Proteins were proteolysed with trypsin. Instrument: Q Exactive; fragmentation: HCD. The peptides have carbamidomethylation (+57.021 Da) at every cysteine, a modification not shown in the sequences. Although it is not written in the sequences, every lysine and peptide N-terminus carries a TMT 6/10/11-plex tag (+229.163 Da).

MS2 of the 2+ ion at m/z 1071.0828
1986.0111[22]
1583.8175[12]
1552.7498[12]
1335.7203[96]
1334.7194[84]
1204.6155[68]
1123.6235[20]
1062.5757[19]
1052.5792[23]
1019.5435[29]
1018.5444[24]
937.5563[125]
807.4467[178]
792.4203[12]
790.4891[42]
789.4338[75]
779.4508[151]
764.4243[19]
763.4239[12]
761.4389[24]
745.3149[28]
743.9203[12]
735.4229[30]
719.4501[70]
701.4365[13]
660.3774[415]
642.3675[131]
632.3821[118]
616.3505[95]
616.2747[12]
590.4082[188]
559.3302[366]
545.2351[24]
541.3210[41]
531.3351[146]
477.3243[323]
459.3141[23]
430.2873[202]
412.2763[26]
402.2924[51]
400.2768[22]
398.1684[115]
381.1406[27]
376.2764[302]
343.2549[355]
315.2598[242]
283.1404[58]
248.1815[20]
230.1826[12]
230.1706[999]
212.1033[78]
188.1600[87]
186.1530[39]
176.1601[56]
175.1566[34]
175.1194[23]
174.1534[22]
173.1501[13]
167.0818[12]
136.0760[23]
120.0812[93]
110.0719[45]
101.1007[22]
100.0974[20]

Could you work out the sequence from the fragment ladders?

The precursor at m/z 1071.0828, charge 2+, has a neutral mass of 2140.151 Da.

In the y series, reading runs from the C-terminus and begins at water plus a proton (19.018):
y1 376.2764: +357.2586 = K(+229.16)
y2 477.3243: +101.0479 = T
y3 590.4082: +113.0839 = L/I
y4 719.4501: +129.0419 = E
y5 790.4891: +71.0390 = A
y6 937.5563: +147.0672 = F
y7 1052.5792: +115.0229 = D
y8 1123.6235: +71.0443 = A
y10 1334.7194: +211.0959 = possibly N + P
From the last y ion to the whole peptide (MH+): 806.44 = an open gap

b series (read from the N-terminus; start 1.007, a proton):
b1 343.2549: +342.2476 = L/I with the terminal +229.16
b2 430.2873: +87.0324 = S
b3 559.3302: +129.0429 = a gap consistent with E
b4 660.3774: +101.0472 = T
b5 807.4467: +147.0693 = F
b7 1018.5444: +211.0977 = possibly N + P
b? 1204.6155: +186.0711 = possibly W, or A + D, or E + G

These singly charged ions give only part of the sequence: LS{129.0429}TF{211.0977}ADFAELTK. L stands for leucine or isoleucine, which have the same mass.

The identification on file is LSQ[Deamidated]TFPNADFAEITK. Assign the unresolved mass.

- Q[Deamidated]: calculated 129.043, observed 129.0429
- PN: calculated 211.096, observed 211.0977
The peptide's calculated mass is 2140.146 Da.

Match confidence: confident
Assigned peaks: immonium F 120.0812, int PN 212.1033, intact tag 230.1706, int PNA 283.1404, a1 315.2598, b1 343.2549, y1 376.2764, int PNAD 398.1684, a2 402.2924, b2-18 412.2763, b2 430.2873, y2-18 459.3141, y2 477.3243, a3 531.3351, b3-18 541.3210, int PNADF 545.2351, b3 559.3302, y3 590.4082, int PNADFA 616.2747, a4 632.3821, b4-18 642.3675, b4 660.3774, y4-18 701.4365, y4 719.4501, a5 779.4508, b5-18 789.4338, y5 790.4891, b5 807.4467, y6 937.5563, b7 1018.5444, b7 iso1 1019.5435, y7 1052.5792, precursor-17^2 1062.5757, y8 1123.6235, b9 1204.6155, y10 1334.7194, y10 iso1 1335.7203